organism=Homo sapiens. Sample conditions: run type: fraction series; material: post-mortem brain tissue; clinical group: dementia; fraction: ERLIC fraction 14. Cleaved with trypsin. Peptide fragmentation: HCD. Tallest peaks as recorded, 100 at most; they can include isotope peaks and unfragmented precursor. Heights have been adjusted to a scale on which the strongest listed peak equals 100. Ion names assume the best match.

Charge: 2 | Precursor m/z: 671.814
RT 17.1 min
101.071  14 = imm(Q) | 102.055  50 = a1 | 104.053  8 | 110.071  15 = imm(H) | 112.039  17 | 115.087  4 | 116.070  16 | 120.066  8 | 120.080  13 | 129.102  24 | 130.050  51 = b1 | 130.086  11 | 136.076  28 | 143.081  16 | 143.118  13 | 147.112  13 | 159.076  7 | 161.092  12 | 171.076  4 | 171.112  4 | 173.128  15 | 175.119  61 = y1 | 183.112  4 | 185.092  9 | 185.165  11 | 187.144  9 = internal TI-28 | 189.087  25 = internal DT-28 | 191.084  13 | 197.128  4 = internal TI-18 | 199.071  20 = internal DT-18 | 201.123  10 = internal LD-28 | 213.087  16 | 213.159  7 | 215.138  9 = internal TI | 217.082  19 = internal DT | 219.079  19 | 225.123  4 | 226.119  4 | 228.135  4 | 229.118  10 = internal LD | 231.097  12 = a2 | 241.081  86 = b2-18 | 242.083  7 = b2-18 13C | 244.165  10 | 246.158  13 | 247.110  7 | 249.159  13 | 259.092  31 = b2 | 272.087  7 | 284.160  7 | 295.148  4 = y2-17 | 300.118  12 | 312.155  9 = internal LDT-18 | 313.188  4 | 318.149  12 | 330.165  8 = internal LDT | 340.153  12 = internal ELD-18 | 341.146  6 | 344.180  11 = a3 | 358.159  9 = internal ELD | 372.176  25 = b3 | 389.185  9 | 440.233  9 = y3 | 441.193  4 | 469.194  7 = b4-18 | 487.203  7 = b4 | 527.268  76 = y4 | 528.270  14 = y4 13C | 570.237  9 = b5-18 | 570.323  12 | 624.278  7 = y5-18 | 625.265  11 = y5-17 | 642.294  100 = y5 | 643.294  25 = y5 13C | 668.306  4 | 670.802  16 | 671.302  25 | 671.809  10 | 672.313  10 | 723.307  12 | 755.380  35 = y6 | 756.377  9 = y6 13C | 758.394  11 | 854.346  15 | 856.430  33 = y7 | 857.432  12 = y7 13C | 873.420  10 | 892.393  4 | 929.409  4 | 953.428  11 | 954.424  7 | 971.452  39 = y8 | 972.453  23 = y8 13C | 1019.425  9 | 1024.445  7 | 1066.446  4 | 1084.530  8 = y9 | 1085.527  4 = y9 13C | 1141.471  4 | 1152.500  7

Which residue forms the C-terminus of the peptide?
The residue is arginine (R).

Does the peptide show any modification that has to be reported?
Yes, namely acetylation on the N-terminus.

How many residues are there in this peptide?
It has 11 residues.

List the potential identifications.
[Acetyl]-SELDTIDSQHR [confident]